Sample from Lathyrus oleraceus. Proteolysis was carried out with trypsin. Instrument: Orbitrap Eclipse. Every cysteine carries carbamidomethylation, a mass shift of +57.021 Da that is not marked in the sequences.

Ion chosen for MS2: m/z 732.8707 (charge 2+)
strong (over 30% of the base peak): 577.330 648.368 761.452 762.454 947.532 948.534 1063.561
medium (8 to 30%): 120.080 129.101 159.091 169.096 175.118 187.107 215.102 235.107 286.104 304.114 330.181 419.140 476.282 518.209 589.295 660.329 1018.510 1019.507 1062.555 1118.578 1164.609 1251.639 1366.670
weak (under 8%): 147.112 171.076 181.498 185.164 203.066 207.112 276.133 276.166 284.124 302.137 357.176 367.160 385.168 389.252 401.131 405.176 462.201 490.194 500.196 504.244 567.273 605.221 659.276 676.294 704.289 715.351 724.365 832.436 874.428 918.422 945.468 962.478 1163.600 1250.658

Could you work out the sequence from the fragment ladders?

Precursor m/z = 732.8707, charge = 2+, neutral mass = 1463.727 Da.

y ladder, starting at 19.018 for water plus a proton, read from the C-terminus:
y1 175.118: +156.100 = R
y2 276.166: +101.048 = T
y3 389.252: +113.086 = L/I
y4 476.282: +87.030 = S
y5 577.330: +101.048 = T
y6 648.368: +71.038 = A
y7 761.452: +113.084 = L/I
y8 947.532: +186.080 = W
y9 1062.555: +115.023 = D
y10 1163.600: +101.045 = T
Spacing between the final y ion and MH+: 301.13 = an unassigned stretch

Reading from the N-terminal end, the b series starts at a proton (1.007):
b2 215.102: +214.095 = a gap (could be D + V, in either order)
b3 302.137: +87.035 = S
b5 518.209: +216.072 = a gap (could be D + T, or E + S, in either order)
b6 704.289: +186.080 = W

Putting the steps together: [214.095]STDWLATSLTR. This is not a full sequence. L is written for L/I.

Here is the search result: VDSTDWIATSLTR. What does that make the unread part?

VD weighs 214.095, for the gap of 214.095.
Whole peptide: calculated 1463.726 Da, measured 1463.727.

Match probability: 99%
Matched peaks: 648.368 [y6] | 761.452 [y7] | 577.330 [y5] | 947.532 [y8] | 215.102 [b2] | 1062.555 [y9] | 187.107 [a2] | 476.282 [y4] | 175.118 [y1] | 518.209 [b5] | 159.091 [Imm-W] | 419.140 [int. DSTD] | 286.104 [int. DST-H2O] | 304.114 [int. DST] | 500.196 [b5-H2O] | 276.166 [y2] | 704.289 [b6] | 385.168 [b4-H2O] | 676.294 [a6] | 1163.600 [y10] | 490.194 [int. STDW] | 302.137 [b3] | 389.252 [y3] | 284.124 [b3-H2O] | 724.365 [precursor-NH3(2+)] | 203.066 [int. DS]